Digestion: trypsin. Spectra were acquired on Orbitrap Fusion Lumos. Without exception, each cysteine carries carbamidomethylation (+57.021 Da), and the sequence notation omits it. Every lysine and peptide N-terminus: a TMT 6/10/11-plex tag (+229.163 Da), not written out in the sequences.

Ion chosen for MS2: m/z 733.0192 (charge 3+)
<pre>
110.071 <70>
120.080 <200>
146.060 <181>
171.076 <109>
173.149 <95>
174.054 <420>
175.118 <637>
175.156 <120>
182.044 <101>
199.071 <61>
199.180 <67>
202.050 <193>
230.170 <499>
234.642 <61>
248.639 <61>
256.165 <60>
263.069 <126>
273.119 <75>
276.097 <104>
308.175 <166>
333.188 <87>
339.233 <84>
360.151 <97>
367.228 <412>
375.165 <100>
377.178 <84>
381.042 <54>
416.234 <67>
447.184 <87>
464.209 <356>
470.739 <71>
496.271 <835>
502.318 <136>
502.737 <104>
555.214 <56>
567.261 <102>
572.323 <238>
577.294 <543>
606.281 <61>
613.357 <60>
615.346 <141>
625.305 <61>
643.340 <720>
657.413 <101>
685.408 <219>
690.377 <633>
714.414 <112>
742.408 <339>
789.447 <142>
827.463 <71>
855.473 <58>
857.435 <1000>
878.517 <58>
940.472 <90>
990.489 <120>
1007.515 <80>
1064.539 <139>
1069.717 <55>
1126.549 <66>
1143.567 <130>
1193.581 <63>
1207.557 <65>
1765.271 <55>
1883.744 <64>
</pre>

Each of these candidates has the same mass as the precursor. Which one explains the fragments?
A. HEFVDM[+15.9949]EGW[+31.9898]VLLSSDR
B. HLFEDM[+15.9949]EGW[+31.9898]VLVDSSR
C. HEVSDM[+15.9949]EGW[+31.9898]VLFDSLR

Choice A, HEFVDM[+15.9949]EGW[+31.9898]VLLSSDR. The b and y ions that match come to 17 for A, 3 for B and 4 for C.

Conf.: 90%
Peak annotations:
110.071: imm H
120.080: imm F
175.118: y1
230.170: cleaved tag
248.639: b2 2+
263.069: internal-DM[+15.9949]
273.119: y2-NH3
276.097: internal-GW[+31.9898]
339.233: a1
360.151: y3-NH3
367.228: b1
375.165: internal-GW[+31.9898]V
377.178: y3
447.184: y4-NH3
464.209: y4
496.271: b2
502.737: b6 2+
567.261: b7 2+
577.294: y5
615.346: a3
643.340: b3
690.377: y6
714.414: a4
742.408: b4
789.447: y7
857.435: b5
940.472: b6-CH4SO
990.489: y8-NH3
1007.515: y8
1064.539: y9
1193.581: y10